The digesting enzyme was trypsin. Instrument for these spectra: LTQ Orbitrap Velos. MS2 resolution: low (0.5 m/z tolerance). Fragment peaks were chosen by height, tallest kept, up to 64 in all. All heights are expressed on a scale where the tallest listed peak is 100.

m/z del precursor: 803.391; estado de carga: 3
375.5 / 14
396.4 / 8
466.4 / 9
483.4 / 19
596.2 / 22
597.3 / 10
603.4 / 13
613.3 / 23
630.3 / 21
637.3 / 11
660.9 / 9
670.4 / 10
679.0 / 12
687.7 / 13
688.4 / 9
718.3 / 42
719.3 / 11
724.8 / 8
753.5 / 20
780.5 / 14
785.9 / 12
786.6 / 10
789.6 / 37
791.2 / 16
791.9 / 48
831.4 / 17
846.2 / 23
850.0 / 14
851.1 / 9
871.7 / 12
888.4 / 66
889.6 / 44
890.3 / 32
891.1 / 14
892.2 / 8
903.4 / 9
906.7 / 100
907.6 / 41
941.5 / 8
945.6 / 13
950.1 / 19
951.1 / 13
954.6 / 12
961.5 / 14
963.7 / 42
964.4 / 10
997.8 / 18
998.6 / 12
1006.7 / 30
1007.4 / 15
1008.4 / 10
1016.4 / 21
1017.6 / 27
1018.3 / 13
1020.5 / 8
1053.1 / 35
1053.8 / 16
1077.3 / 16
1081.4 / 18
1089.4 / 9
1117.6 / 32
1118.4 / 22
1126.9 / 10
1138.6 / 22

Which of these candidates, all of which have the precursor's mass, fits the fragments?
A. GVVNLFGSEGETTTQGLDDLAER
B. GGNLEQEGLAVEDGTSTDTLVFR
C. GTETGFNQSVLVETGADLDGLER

A.

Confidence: very high
Fragment matches: 483.4 = b5 | 613.3 = b6-NH3 | 630.3 = b6 | 670.4 = b7-NH3 | 718.3 = y6 | 719.3 = y6 13C | 724.8 = y13++ | 753.5 = y14++ | 780.5 = b16-H2O++ | 789.6 = b16++ | 831.4 = y7 | 888.4 = y8 | 889.6 = y8 13C | 890.3 = y17++ | 903.4 = b9 or b18++ | 963.7 = y18++ | 1016.4 = y9 | 1017.6 = b20++ | 1020.5 = y19++ | 1053.1 = b21++ | 1077.3 = y20++ | 1117.6 = y10 or b22++